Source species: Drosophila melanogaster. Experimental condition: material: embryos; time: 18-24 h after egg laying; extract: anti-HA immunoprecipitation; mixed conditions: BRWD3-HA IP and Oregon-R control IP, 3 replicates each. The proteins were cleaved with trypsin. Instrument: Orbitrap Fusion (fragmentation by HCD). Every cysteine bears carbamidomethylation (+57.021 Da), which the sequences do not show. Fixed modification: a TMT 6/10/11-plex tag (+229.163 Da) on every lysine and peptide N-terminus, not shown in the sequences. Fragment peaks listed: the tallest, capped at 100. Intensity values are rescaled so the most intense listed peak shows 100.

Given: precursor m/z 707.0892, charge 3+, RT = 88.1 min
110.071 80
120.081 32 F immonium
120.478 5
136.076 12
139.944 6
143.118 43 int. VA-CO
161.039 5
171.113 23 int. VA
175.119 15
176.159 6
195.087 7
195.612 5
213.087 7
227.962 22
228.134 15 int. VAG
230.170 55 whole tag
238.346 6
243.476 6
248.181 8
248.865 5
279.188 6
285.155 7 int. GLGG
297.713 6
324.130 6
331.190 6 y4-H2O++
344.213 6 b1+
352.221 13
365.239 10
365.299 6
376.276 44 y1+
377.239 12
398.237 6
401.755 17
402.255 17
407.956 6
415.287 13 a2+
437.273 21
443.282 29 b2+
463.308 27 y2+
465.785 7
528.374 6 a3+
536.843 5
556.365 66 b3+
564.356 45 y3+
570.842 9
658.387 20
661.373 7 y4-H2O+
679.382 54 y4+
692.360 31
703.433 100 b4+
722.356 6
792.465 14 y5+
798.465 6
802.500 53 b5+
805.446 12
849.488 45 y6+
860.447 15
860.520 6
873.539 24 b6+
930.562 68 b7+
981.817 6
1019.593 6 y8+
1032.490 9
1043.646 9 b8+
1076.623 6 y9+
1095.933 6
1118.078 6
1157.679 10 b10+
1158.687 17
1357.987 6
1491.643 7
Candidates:
  NVIFVAGLGGIGLDTSK	firm, 99%
Mods: only the fixed ones
Theoretical neutral mass: 2118.2454 Da
Bond coverage: 16 of 16
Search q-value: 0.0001